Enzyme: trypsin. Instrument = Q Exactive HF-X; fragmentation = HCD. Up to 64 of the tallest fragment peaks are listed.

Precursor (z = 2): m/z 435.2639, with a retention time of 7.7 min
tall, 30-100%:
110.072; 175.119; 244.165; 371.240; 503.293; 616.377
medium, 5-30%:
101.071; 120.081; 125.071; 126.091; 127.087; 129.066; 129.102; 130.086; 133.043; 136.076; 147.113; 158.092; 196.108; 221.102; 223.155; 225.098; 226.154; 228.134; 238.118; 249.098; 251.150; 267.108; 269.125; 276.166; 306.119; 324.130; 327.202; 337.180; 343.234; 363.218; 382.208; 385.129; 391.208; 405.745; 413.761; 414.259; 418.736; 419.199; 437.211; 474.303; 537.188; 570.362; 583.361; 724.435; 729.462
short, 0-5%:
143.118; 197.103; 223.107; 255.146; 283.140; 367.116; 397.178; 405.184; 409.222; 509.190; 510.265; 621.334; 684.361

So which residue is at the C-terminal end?
K, that is, lysine.

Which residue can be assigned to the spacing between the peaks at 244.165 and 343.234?
The peaks are 99.069 apart, matching valine (V) with residue mass 99.068.

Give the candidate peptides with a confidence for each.
GAK(carb)NLVPK
Confidence: 0.90
Other candidates: none found

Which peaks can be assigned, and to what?
244.17 = y2 | 129.10 = y1-H2O | 101.07 = a2 | 129.07 = b2 | 147.11 = y1 | 226.15 = y2-H2O | 570.36 = y5 | 343.23 = y3 | 724.44 = y6-NH3 | 130.09 = y1-NH3 | 327.20 = int NLV | 510.27 = b5-NH3 | 283.14 = b3-NH3 | 255.15 = b5-H2O^2

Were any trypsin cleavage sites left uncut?
No missed cleavages.

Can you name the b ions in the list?
b2.

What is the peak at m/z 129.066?
Peak m/z 129.066 -> b2: the first 2 residues (GA), charge 1+.

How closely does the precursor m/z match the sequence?
The computed m/z is 435.2638; the error is therefore +0.2 ppm.